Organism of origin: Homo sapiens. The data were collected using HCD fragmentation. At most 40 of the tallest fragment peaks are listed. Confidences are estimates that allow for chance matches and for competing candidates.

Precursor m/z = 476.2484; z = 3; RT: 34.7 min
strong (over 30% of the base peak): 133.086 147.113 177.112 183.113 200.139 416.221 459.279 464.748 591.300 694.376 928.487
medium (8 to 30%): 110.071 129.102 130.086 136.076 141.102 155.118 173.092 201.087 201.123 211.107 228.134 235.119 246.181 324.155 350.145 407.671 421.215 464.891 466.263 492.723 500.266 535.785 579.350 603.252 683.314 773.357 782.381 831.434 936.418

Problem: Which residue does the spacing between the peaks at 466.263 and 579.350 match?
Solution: The separation is 113.087, consistent with leucine or isoleucine (L/I) at residue mass 113.084.

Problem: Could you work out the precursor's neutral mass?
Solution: With 1.00728 as the proton mass, (m/z − 1.00728) × 3 = 1425.723 Da.

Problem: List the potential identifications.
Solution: NLEAAPHDIGYVK, very high, 99%

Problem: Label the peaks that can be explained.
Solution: 147.113 = y1 +K | 246.181 = y2 +V | 466.263 = y4 +GY | 579.350 = y5 +I | 694.376 = y6 +D | 831.434 = y7 +H | 416.221 = y7^2+ | 928.487 = y8 +P | 464.748 = y8^2+ | 500.266 = y9^2+ +A | 535.785 = y10^2+ +A | 228.134 = b2 +NL | 129.102 = y1-H2O | 130.086 = y1-NH3 | 591.300 = y11-H2O^2+ | 211.107 = b2-NH3 | 200.139 = a2 | 173.092 = int EA-CO | 201.087 = int EA | 235.119 = int PH | 350.145 = int PHD | 683.314 = int PHDIGY | 110.071 = imm(H) | 136.076 = imm(Y)

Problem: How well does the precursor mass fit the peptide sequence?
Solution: Calculated m/z: 476.2490; error: -1.3 ppm.

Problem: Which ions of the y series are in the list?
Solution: y1, y2, y4, y5, y6, y7, y8, y9 and y10.

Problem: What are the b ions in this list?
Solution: b2.